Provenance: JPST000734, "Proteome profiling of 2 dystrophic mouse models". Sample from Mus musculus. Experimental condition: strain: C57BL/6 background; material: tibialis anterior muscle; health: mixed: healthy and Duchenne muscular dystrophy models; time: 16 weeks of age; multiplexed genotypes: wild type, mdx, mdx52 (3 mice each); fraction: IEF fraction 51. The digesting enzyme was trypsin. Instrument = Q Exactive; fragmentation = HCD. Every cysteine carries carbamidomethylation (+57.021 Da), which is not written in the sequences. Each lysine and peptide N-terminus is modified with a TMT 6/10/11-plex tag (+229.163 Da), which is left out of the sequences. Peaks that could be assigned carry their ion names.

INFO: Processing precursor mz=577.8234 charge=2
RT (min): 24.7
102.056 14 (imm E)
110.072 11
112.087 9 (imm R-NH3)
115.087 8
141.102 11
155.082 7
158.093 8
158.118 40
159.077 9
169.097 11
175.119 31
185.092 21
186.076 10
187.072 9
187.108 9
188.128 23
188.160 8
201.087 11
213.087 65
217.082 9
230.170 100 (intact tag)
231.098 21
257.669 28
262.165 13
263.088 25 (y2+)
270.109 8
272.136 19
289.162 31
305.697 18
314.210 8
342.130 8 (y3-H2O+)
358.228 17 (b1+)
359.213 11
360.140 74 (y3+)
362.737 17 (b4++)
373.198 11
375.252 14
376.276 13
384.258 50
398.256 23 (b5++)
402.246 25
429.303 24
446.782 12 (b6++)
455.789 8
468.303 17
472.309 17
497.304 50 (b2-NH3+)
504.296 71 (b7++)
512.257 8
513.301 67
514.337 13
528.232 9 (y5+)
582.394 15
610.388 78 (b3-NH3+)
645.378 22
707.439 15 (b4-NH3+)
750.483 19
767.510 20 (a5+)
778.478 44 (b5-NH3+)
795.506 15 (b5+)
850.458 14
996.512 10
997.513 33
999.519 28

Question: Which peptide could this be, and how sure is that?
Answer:
1. QRLPAPDE, 99%

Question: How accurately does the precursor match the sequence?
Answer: Calc. m/z 577.8220, error +2.4 ppm.

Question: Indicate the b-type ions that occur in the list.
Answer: b1, b4, b5, b6 and b7.